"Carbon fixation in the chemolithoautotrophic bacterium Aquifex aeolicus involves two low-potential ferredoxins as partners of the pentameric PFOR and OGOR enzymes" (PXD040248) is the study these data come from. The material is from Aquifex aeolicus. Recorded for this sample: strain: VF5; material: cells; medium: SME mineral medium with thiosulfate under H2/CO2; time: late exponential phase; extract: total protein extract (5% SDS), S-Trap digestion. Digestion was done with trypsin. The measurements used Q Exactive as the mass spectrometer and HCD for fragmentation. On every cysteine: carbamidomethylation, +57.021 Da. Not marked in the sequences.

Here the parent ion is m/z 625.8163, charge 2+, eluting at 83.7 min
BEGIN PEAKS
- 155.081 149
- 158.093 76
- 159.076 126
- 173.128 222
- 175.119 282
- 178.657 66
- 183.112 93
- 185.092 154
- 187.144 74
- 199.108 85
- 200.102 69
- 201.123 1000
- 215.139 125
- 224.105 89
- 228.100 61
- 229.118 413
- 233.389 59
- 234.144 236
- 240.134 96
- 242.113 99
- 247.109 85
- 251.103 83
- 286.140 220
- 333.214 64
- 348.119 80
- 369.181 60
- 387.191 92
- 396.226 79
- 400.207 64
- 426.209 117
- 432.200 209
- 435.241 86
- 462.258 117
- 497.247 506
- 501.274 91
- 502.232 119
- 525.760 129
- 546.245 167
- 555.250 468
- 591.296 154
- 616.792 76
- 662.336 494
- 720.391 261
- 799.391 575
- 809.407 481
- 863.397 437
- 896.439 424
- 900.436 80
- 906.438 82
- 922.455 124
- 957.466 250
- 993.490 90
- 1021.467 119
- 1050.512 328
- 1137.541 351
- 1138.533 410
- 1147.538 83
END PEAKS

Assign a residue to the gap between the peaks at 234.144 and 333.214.
They sit 99.070 apart, and that matches valine (V) (residue mass 99.068).

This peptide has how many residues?
Length: 12 residues.

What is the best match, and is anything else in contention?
{"LSGPSFAEEVSK": "99%"}

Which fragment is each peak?
b2 at 201.123, y9(2+) at 497.247, y6 at 662.336, y7 at 809.407, y8 at 896.439, int EV at 229.118, y11 at 1137.541, y10 at 1050.512, y2 at 234.144, a2 at 173.128, int PS at 185.092, y5 at 591.296, int GP at 155.081, y10(2+) at 525.760, y4 at 462.258, int SGP at 242.113, b3-H2O at 240.134, b2-H2O at 183.112, y9 at 993.490, int SGP-H2O at 224.105, y3 at 333.214

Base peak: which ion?
The peak at m/z 201.123 belongs to b2, i.e. the first 2 residues (LS), charge 1+.

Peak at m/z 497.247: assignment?
m/z 497.247: y9(2+), the last 9 residues (PSFAEEVSK), charge 2+.